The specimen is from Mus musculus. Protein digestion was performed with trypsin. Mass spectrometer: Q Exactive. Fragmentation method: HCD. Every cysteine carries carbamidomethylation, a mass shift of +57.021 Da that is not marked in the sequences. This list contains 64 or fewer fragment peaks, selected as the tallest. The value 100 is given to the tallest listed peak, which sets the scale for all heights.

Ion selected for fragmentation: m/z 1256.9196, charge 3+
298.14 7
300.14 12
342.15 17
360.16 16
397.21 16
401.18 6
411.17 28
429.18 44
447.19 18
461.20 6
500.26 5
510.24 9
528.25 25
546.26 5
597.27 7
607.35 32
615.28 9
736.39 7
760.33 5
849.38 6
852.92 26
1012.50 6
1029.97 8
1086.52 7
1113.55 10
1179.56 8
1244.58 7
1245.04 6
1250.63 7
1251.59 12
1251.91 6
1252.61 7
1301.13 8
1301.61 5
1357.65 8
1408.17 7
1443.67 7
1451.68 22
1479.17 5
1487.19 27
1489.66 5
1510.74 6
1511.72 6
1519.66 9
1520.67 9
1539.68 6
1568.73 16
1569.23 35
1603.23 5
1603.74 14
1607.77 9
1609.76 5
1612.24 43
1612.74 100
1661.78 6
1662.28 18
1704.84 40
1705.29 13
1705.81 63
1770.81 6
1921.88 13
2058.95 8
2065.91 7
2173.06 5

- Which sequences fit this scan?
  1. EVMSVSYASTNLEWLHGCPPPYHTFEEPTYVK (prob. 0.99)

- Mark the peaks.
  b3-H2O = 342.15, b3 = 360.16, b4-H2O = 429.18, b4 = 447.19, b5-H2O = 528.25, b5 = 546.26, y5 = 607.35, b6-H2O = 615.28, y6 = 736.39, b8-H2O = 849.38, y14²⁺ = 852.92, y8 = 1012.50, y17²⁺ = 1029.97, y18²⁺ = 1086.52, y9 = 1113.55, y19²⁺ = 1179.56, y10 = 1250.63, y22²⁺ = 1357.65, y23²⁺ = 1408.17, b25-H2O²⁺ = 1443.67, y24²⁺ = 1451.68, y25²⁺ = 1487.19, y12 = 1510.74, y26²⁺ = 1568.73, y26²⁺ 13C = 1569.23, y27-H2O²⁺ = 1603.23, y27-NH3²⁺ = 1603.74, y13 = 1607.77, y27²⁺ = 1612.24, y27²⁺ 13C = 1612.74, y28²⁺ = 1661.78, y28²⁺ 13C = 1662.28, y14 = 1704.84, y29²⁺ = 1705.29, y30²⁺ = 1770.81, y16 = 1921.88, y17 = 2058.95

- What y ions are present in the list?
  y5, y6, y8, y9, y10, y12, y13, y14, y16, y17, y18, y19, y22, y23, y24, y25, y26, y27, y28, y29 and y30.

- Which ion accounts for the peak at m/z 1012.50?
  The ion y8 accounts for m/z 1012.50: the last 8 residues (FEEPTYVK), charge 1+.

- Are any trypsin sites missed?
  Zero.